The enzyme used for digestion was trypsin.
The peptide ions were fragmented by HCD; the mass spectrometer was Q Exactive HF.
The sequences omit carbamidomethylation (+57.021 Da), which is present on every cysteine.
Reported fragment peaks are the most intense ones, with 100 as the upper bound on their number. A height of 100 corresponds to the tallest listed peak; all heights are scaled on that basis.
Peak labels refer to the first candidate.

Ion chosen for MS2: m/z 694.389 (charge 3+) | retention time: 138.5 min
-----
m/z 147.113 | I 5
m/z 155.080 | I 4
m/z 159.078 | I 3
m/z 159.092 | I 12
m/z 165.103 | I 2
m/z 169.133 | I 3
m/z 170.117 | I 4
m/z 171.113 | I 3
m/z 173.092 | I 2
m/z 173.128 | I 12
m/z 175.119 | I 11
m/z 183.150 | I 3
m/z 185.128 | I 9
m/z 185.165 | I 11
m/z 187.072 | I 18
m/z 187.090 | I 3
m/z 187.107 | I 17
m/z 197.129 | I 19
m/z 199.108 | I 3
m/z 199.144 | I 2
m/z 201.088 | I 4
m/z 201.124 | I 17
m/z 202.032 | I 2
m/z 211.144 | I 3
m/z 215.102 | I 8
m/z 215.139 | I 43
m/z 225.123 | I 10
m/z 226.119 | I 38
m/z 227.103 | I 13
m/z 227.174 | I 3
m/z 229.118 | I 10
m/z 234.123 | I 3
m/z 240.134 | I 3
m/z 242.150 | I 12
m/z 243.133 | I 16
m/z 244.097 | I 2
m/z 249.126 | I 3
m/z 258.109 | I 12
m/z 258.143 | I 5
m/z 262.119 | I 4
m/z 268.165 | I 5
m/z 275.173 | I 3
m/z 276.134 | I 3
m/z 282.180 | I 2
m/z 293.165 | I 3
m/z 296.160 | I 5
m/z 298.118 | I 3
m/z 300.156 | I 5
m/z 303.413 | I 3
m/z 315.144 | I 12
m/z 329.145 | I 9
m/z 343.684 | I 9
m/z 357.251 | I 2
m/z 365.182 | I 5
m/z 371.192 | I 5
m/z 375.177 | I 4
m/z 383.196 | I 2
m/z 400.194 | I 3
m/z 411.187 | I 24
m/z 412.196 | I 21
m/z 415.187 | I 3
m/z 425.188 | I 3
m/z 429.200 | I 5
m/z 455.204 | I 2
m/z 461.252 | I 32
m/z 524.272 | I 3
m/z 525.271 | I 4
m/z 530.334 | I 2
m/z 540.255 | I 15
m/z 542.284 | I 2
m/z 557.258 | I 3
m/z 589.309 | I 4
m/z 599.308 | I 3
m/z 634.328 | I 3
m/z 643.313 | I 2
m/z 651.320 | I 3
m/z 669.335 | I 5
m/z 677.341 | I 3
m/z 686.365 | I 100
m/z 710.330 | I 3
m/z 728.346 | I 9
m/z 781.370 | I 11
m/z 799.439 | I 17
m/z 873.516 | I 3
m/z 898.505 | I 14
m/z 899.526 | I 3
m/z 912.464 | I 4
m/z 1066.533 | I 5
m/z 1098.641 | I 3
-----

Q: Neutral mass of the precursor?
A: Result 2080.145 Da; calc: (m/z − 1.00728) × 3.

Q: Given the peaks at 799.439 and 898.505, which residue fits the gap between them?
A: The observed gap, 99.066, agrees with the residue mass of valine (V), 99.068.

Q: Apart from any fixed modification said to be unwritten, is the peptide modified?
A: None.

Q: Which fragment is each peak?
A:
  147.113 y1
  275.173 y2
  461.252 y3
  589.309 y4
  686.365 y5
  343.684 y5^2
  799.439 y6
  898.505 y7
  1098.641 y9
  243.133 b2
  429.200 b4
  542.284 b5
  599.308 b6
  728.346 b7
  912.464 b9
  258.143 y2-NH3
  669.335 y5-NH3
  225.123 b2-H2O
  296.160 b3-H2O
  411.187 b4-H2O
  524.272 b5-H2O
  710.330 b7-H2O
  781.370 b8-H2O
  1066.533 b11-H2O
  215.139 a2
  155.080 AT-H2O internal
  159.078 AD-CO internal
  171.113 LG internal
  173.092 AT internal
  173.128 TV-CO internal
  183.150 IP-CO internal
  185.128 IA internal
  187.072 AD internal
  199.144 VV internal
  201.088 EA internal
  201.124 TV internal
  211.144 IP internal
  226.119 PQ internal
  229.118 DL internal
  258.109 GEA internal
  300.156 IAD internal
  315.144 QW internal
  371.192 LGEA internal
  412.196 PQW internal
  540.255 PQWQ internal
  159.092 imm(W)

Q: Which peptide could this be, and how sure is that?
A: EIADLGEALATVVIPQWQK
Confidence: 99%
Runners-up: none close